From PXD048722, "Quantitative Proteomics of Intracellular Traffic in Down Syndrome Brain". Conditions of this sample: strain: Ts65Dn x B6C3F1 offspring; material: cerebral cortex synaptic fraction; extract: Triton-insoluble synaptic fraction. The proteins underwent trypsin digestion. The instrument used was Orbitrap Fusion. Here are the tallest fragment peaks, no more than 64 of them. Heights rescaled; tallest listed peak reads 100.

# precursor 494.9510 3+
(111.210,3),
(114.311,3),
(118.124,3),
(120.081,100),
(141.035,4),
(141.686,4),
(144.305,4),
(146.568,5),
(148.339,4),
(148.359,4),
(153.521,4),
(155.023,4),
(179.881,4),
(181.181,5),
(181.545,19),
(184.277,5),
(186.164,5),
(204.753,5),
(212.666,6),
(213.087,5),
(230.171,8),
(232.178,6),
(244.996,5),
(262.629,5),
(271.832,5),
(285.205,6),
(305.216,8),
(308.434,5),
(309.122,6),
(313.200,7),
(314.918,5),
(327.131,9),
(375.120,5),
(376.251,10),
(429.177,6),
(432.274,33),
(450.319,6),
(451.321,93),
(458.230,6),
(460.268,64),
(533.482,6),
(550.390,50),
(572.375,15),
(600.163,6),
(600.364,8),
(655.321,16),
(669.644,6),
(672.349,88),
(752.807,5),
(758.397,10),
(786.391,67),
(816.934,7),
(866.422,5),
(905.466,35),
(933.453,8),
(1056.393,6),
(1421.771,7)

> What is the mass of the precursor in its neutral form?
The expression (m/z − 1.00728) × 3 evaluates to 1481.831 Da.

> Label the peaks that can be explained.
451.321 y1, 550.390 y2, 313.200 b3, 460.268 b4, 672.349 b6, 786.391 b7, 933.453 b8, 655.321 b6-17, 458.230 b8-18(2+), 285.205 a3, 432.274 a4, 758.397 a7, 905.466 a8, 213.087 int PD, 327.131 int PDN, 120.081 immonium F, 305.216 cleaved tag

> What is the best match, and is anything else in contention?
RGVFPDNFVK[TMTpro], probability 99%

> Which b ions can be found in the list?
b3, b4, b6, b7 and b8.

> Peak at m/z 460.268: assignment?
m/z 460.268 corresponds to b4, i.e. the first 4 residues (RGVF), charge 1+.

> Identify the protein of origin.
SH3 domain-containing kinase-binding protein 1 (Sh3kbp1, Q8R550), residues 359 to 368.

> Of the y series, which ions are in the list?
y1 and y2.